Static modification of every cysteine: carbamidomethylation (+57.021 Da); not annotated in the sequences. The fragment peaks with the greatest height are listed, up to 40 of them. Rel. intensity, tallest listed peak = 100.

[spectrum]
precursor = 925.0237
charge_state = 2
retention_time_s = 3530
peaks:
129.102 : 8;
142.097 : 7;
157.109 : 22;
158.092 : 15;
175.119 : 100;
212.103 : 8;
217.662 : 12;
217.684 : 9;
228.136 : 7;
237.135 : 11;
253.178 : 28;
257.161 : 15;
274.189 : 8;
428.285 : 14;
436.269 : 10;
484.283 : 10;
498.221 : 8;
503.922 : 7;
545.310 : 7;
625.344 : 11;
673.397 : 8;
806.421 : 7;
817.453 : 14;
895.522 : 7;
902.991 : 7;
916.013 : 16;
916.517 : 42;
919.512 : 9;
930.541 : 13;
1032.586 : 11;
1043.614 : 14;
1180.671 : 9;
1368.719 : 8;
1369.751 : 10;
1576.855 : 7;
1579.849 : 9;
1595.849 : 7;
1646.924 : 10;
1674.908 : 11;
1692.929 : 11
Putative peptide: RPNISTHLLGSTAAGVVR
Confidence in the match: high, 99%
Mods: none
Calculated mass: 1848.0330 Da
Error: -0.1 ppm
Matched intensity: 68%
Backbone bonds with an ion: 9 of 17
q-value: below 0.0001
From protein: Universal stress protein (uspG2, B4EX86)
Observed mass: 1848.033 Da
Order not fixed by the main ion series: P2-T6, T12-V16
Identified fragments: 157.109: y1-18; 158.092: y1-17; 175.119: y1; 212.103: internal PN; 237.135: b2-17; 257.161: y2-17; 274.189: y2; 484.283: y5-17; 545.310: b10(2+); 673.397: y7; 806.421: b7; 817.453: y9; 916.013: prec-18(2+); 916.517: prec-17(2+); 919.512: b8; 930.541: y10; 1032.586: b9; 1043.614: y11; 1180.671: y12; 1646.924: a17; 1674.908: b17; 1692.929: y17

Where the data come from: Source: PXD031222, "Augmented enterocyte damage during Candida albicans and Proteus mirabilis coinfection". The study covers Candida albicans and Proteus mirabilis HI4320. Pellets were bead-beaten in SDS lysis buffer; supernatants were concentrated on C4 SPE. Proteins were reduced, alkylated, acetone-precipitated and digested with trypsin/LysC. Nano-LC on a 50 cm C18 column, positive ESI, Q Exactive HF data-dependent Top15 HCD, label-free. Sample details: strain: HI4320; medium: KBM cell culture medium; treatment: none (unconditioned medium); time: 5 h. Enzyme used for proteolysis: trypsin. Data acquired on Q Exactive HF.